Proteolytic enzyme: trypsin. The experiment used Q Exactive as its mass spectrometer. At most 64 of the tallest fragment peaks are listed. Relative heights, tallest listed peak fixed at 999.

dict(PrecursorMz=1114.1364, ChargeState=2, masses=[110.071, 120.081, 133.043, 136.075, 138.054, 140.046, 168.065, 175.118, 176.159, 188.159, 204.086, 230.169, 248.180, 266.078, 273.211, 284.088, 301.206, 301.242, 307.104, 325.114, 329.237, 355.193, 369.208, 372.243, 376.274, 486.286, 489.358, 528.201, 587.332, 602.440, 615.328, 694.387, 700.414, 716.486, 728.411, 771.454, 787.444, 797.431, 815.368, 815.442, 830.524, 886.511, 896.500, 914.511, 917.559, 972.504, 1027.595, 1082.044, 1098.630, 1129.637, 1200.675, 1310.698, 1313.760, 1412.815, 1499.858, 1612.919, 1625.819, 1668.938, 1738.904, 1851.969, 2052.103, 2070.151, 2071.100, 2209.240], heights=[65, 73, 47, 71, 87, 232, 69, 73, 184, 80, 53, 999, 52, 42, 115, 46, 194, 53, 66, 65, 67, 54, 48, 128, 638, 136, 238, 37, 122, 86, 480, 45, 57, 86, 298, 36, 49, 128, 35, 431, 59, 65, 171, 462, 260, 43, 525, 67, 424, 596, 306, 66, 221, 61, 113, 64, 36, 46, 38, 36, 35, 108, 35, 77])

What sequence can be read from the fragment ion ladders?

Precursor m/z 1114.1364, charge 2+, neutral mass 2226.258 Da.

Here is the y series, read from the C-terminus and starting from water plus a proton (19.018):
y1 376.274: +357.256 = K(+229.16)
y2 489.358: +113.084 = L/I
y3 602.440: +113.082 = L/I
y4 716.486: +114.046 = N
y5 830.524: +114.038 = N
y6 917.559: +87.035 = S
y8 1129.637: +212.078 = a gap, perhaps D + P
y9 1200.675: +71.038 = A
y10 1313.760: +113.085 = L/I
y11 1412.815: +99.055 = V
y12 1499.858: +87.043 = S
Step from the final y ion to the whole peptide (MH+): 727.41 = an unresolved gap

Reading from the N-terminal end, the b series starts at a proton (1.007):
b1 301.206: +300.199 = A with the terminal +229.16
b2 372.243: +71.037 = A
b3 486.286: +114.043 = N
b4 615.328: +129.042 = E
b5 728.411: +113.083 = L/I
b6 815.442: +87.031 = S
b7 914.511: +99.069 = V
b8 1027.595: +113.084 = L/I
b9 1098.630: +71.035 = A
b 1625.819: +527.189 = an unresolved gap
b 1738.904: +113.085 = L/I
The last b ion falls 470.35 short of MH+ minus water, which corresponds to a gap, perhaps K(+229.16) + L/I

That gives [TMT6plex]-AANELSVLA{212.078}SNNLLK[TMT6plex]; these steps do not settle the rest. Mass does not tell L from I, so L stands for either.

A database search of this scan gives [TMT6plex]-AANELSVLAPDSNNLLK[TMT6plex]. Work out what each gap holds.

PD weighs 212.080, for the gap of 212.078.
The whole peptide comes to 2226.263 Da, against 2226.258 measured.

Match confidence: secure, 99%
Peak annotations:
230.169 intact tag
273.211 a1
301.206 b1
372.243 b2
376.274 y1
486.286 b3
489.358 y2
528.201 int. PDSNN
587.332 a4
602.440 y3
615.328 b4
700.414 a5
716.486 y4
728.411 b5
787.444 a6
797.431 b6-H2O
815.442 b6
830.524 y5
886.511 a7
896.500 b7-H2O
914.511 b7
917.559 y6
1027.595 b8
1098.630 b9
1129.637 y8
1200.675 y9
1313.760 y10
1412.815 y11
1499.858 y12
1625.819 b14
1738.904 b15